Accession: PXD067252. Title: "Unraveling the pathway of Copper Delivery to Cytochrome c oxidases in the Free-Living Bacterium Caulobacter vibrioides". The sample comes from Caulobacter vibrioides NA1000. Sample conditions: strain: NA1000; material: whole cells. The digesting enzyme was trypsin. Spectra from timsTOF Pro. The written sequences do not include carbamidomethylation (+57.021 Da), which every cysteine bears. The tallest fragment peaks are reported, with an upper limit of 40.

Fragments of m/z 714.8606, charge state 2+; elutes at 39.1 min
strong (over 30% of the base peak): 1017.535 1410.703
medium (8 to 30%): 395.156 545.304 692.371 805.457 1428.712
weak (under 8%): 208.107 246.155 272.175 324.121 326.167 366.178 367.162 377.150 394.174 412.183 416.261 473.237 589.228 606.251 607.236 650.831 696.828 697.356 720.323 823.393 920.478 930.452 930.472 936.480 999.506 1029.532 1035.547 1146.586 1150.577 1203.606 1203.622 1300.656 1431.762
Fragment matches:
246.155  y2+
416.261  y4+
545.304  y5+
692.371  y6+
805.457  y7+
920.478  y8+
1017.535  y9+
1146.586  y10+
1203.606  y11+
1300.656  y12+
650.831  y12++
412.183  b4+
208.107  b2-H2O+
394.174  b4-H2O+
395.156  b4-NH3+
606.251  b6-H2O+
607.236  b6-NH3+
720.323  b7-NH3+
1428.712  precursor+
473.237  internal PDLF
Peptide matches:
1. QPGEPDLFEGLAR: 99%
Monoisotopic mass: 1427.7045 Da | Error: +1.5 ppm | Bonds covered: 10 of 12 | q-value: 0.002 | Source protein: GT1-family glycosyltransferase (CCNA_03455, A0A0H3CEZ7) | Location: 171-183 | Measured neutral mass: 1427.707 Da | Residues whose order the peaks leave open: G10-L11, A12-R13